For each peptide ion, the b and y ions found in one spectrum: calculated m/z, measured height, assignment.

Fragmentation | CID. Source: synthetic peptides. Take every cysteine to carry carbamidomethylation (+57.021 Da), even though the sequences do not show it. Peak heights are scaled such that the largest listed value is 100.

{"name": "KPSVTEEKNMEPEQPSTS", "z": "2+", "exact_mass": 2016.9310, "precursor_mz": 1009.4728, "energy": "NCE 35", "mz": [1273.609,745.336,814.385,1627.763,956.951,391.182,1499.705,1144.567,906.428,899.483,771.388,874.379,945.425,1247.557,1792.791,1376.600,642.346,1606.690,862.912,519.241,1119.462,750.356,753.325,1370.662,1705.759,1505.642,624.282,412.255,513.303,1889.843,896.899,1013.526,637.308,853.383,507.267,648.284,313.187,1724.816,294.130,1811.848], "y": [100,60,43,43,36,18,18,17,13,11,10,8,8,7,6,6,6,5,5,5,4,3,3,2,2,2,2,2,2,1,1,1,1,1,1,1,1,1,1,1], "ion": ["b11","y7","b14++","b14","b17++","y4","b13","b10","b16++","b8","b7","y8","y17++","y11","y16","y12","b6","y14","b15++","y5","y10","b13++","y13++","b12","y15","y13","y11++","b4","b5","y17","y16++","b9","b11++","y15++","b9++","y6","b3","b15","y3","b16"]}

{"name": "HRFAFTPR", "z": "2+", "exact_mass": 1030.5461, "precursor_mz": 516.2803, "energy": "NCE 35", "mz": [738.393,294.167,760.389,447.751,591.325,659.341,272.172,175.119,857.442,373.219,441.236,429.224,380.698,520.288,330.174,512.273,296.166,894.494,369.700], "y": [100,26,21,19,19,15,11,10,7,5,3,2,2,2,1,1,1,1,1], "ion": ["y6","b2","b6","y7++","y5","b5","y2","y1","b7","y3","b3","b7++","b6++","y4","b5++","b4","y5++","y7","y6++"]}

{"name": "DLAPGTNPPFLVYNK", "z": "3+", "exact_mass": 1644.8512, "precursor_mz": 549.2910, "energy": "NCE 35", "mz": [300.155,229.118,709.377,673.859,489.276,523.287,880.493,424.219,636.372,318.689,783.440,669.320,262.147,397.208,765.919,625.332,261.156,977.545,766.373,454.230,596.822,392.224,1010.494,1091.588,555.277,1123.578,863.426], "y": [100,83,81,78,49,16,11,11,7,5,4,3,3,2,2,2,2,1,1,1,1,1,1,1,1,1,1], "ion": ["b3","b2","y13++","y12++","y8++","y4","y7","y3","y5","y5++","y6","b7","y4++","b4","y14++","y11++","y2","y8","b8","b5","y10++","y6++","b10","y9","b6","b11","b9"]}

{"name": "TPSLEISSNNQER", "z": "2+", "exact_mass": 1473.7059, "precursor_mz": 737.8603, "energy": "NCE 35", "mz": [834.370,947.454,1076.497,728.383,747.338,641.350,528.266,687.336,660.306,1276.613,546.263,1189.581,1300.602,399.224,638.810,432.220,304.162,929.457,1171.559,286.140,595.294,1043.500,815.415,474.231,538.752,417.689,374.173], "y": [100,58,44,41,35,23,21,16,15,14,11,8,6,5,4,4,3,3,3,2,2,2,2,1,1,1,1], "ion": ["y7","y8","y9","b7","y6","b6","b5","y12++","y5","y11","y4","y10","b12","b4","y11++","y3","y2","b9","b11","b3","y10++","b10","b8","y8++","y9++","y7++","y6++"]}

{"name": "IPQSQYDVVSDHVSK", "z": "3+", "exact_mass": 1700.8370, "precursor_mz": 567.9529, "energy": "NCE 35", "mz": [672.331,794.884,832.384,771.400,931.452,746.357,435.738,682.328,386.203,734.857,585.299,778.373,554.293,685.323,336.669,870.468,470.272,493.251,234.145,717.357,574.783,333.213,211.144,1030.520,235.640,985.495,638.812,339.203,1232.579,1148.558,293.153,1363.649,1276.617,167.110,1117.552], "y": [100,84,55,49,41,39,35,28,27,16,12,12,12,11,10,9,8,6,5,4,4,3,3,3,3,3,3,2,2,1,1,1,1,1,1], "ion": ["y6","y14++","b7","y7","b8","y13++","y8++","y12++","y7++","b13++","y5","b14++","b5","b12++","y6++","y8","y4","y9++","y2","b6","y10++","y3","b2","b9","y4++","y9","y11++","b3","b11","y10","y5++","y12","y11","y3++","b10"]}

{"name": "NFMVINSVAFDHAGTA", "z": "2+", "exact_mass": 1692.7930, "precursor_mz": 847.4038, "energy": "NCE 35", "mz": [789.353,1202.580,1089.496,718.315,393.159,802.880,888.421,492.228,976.492,790.382,975.453,571.247,719.354,1301.648,605.312,905.455,806.387,1123.560,1432.689,456.220,716.848,262.119,752.356,1375.646,1238.587,688.327,1503.705,1446.683,723.845,601.794,545.252,319.161,395.180,248.124,651.328,488.230], "y": [100,78,65,65,54,50,49,47,40,33,31,29,26,26,24,19,15,14,13,12,11,10,10,9,8,5,5,5,4,3,2,1,1,1,1,1], "ion": ["y8","y12","y11","y7","b3","b15++","y9","b4","b9","y15++","y10","y6","b6","y13","b5","b8","b7","b10","y14","y5","y14++","b2","b14++","b12","b11","b12++","b14","b13","b13++","y12++","y11++","y4","y8++","y3","y13++","y10++"]}

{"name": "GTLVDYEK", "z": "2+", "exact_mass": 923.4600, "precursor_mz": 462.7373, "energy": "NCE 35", "mz": [653.314,766.398,554.246,383.703,371.229,159.076,272.160,439.219,778.362,486.256,434.227,147.113,649.319,276.155,327.161], "y": [100,97,53,53,26,15,12,9,8,5,4,2,1,1,1], "ion": ["y5","y6","y4","y6++","b4","b2","b3","y3","b7","b5","y7++","y1","b6","y2","y5++"]}

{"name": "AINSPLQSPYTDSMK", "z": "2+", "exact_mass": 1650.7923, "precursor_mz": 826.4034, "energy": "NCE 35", "mz": [928.408,1266.604,734.343,841.376,677.321,633.805,724.399,1353.635,811.431,1056.467,596.340,386.203,581.260,1169.551,365.185,1287.622,790.885,1071.547,744.323,1505.694,480.212,1467.678,299.171,1172.595,1374.654,483.256,908.484,585.279,278.153,464.708,421.192,528.737], "y": [100,96,81,52,39,38,34,24,24,22,14,12,12,11,10,9,9,8,8,7,6,5,5,4,4,3,3,3,3,1,1,1], "ion": ["y8","y11","y13++","y7","y12++","y11++","b7","y12","b8","y9","b6","b4","y5","y10","y3","b12","y14++","b10","y6","b14","y4","y13","b3","b11","b13","b5","b9","y10++","y2","y8++","y7++","y9++"]}

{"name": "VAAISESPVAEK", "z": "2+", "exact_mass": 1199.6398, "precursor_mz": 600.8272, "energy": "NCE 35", "mz": [846.420,630.346,759.388,242.150,1030.542,959.504,355.234,543.314,515.774,571.309,347.193,442.266,1054.542,854.462,658.341,551.293,480.256,925.499,276.155,171.113,1101.579,446.261,755.393,380.198], "y": [100,26,23,22,20,18,17,13,12,9,5,4,4,3,3,3,3,2,2,2,2,1,1,1], "ion": ["y8","y6","y7","b3","y10","y9","b4","y5","y10++","b6","y3","b5","b11","b9","b7","y11++","y9++","b10","y2","b2","y11","y4","b8","y7++"]}

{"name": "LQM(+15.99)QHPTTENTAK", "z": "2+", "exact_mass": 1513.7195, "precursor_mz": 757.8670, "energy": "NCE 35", "mz": [861.431,654.303,637.296,998.490,433.241,1082.494,562.283,1368.621,1273.584,1126.549,684.814,663.331,242.150,389.185,1297.584,517.244,1196.536,764.378,701.325,852.403,319.198,953.451,563.778,499.749,751.356,598.772,218.150,477.229], "y": [100,38,37,26,9,8,6,6,6,6,6,5,4,4,4,3,3,3,2,2,2,2,2,2,1,1,1,1], "ion": ["y8","b5","y11++","y9","y4","b9","y5","b12","y11","y10","b12++","y6","b2","b3","b11","b4","b10","y7","y12++","b7","y3","b8","y10++","y9++","b6","b10++","y2","b8++"]}

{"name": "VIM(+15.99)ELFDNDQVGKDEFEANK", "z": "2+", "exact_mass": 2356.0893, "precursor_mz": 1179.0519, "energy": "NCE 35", "mz": [1493.687,1037.490,852.373,1072.976,737.346,1264.617,1136.558,1608.714,1620.757,1755.782,1320.614,602.322,608.304,864.417,1093.487,749.390,1379.644,1749.800,489.238,934.937,980.468,1129.518,999.458,461.235,1221.546,878.395,747.347,1048.978,1105.999,1868.866,978.460,1896.868,875.404,1997.909,360.195,332.193,1377.635,1505.730,753.369,632.812], "y": [100,95,48,46,41,39,38,34,32,30,27,26,26,22,22,20,19,18,17,17,17,16,15,14,12,11,9,8,7,6,6,6,6,5,4,4,4,3,2,1], "ion": ["y13","y9","y7","y18++","y6","y11","y10","y14","b14","y15","b11","b5","y5","b7","b9","b6","y12","b15","b4","y16++","y8","y19++","y17++","y4","b10","y15++","y13++","b18++","b19++","y16","b8","b16","b15++","y17","b3","y3","b12","b13","b13++","y11++"]}

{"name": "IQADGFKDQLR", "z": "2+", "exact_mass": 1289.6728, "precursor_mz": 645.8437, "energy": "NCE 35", "mz": [1049.537,863.473,525.272,416.262,978.500,589.302,875.426,531.289,659.383,242.150,432.240,428.214,806.452,489.754,1116.568,313.187,632.304,288.203,760.399,502.246,1003.484,1177.596,558.788,330.195,485.235,438.217], "y": [100,74,47,33,32,31,24,24,18,18,13,13,10,6,6,5,5,3,3,3,2,2,1,1,1,1], "ion": ["y9","y7","y9++","y3","y8","y10++","b8","y4","y5","b2","y7++","b4","y6","y8++","b10","b3","b6","y2","b7","b9++","b9","y10","b10++","y5++","b5","b8++"]}

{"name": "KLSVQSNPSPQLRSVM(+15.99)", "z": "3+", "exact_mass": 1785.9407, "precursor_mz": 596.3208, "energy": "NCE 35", "mz": [846.450,423.729,811.455,471.256,941.505,757.420,515.771,508.255,583.812,427.740,428.287,621.339,749.397,640.354,556.345,718.404,761.920,616.309,519.783,572.793,379.214,773.388,643.377,265.122,680.338,1030.535,352.154,329.218,933.482,242.186,311.173,467.245,278.676,322.192,854.473,375.202,1038.558,1166.616,166.053,1144.578,1279.700], "y": [100,93,83,66,46,20,14,11,10,10,10,9,9,8,7,6,6,5,4,3,3,2,2,2,2,2,1,1,1,1,1,1,1,1,1,1,1,1,1,1,1], "ion": ["y7","y7++","b15++","b9++","b9","b7","y9++","y4","b11++","b8++","b4","y5","y6","b12++","b5","b13++","b14++","y11++","b10++","y10++","b7++","y14++","b6","y2","y12++","y9","y3","b3","y8","b2","y5++","y8++","b5++","b6++","b8","y6++","b10","b11","y1","y10","b12"]}